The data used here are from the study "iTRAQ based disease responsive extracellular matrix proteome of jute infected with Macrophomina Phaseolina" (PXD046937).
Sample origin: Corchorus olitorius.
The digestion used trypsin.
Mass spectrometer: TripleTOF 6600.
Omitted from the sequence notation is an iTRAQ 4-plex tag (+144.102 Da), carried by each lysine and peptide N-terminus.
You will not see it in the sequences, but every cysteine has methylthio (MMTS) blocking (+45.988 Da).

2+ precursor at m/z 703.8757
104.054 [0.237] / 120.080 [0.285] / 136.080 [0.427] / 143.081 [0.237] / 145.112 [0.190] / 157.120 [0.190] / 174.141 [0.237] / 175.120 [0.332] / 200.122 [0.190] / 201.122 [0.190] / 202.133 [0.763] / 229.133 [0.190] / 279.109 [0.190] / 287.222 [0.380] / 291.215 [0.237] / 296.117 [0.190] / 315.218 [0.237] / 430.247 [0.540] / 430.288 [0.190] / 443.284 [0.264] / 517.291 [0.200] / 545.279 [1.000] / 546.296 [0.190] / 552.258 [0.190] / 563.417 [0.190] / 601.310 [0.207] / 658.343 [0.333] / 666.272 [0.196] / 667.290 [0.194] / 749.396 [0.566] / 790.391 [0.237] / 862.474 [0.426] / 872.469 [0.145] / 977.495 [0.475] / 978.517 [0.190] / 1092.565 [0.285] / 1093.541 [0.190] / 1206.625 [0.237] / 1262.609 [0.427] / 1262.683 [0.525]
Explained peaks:
immonium M	104.054
AA internal	143.081
y1+	175.120
SL internal	201.122
b1+	202.133
y2-NH3+	229.133
a2+	287.222
b2+	315.218
b3+	430.247
b4+	545.279
b5+	658.343
y7+	749.396
y8+	862.474
y9+	977.495
Best match: GIDDIMTSLAAR
P(correct): 99%
Modifications: only the fixed ones
Chemical formula: C56[13C]3H103N16[15N]O20S
Calculated mass: 1405.7357 Da
Share of listed intensity explained: 49%
Protein: Ferredoxin--NADP reductase, chloroplastic (COLO4_26135, A0A1R3HYF5)
Position in protein: 329-340
Organism: Corchorus olitorius
Observed mass: 1405.737 Da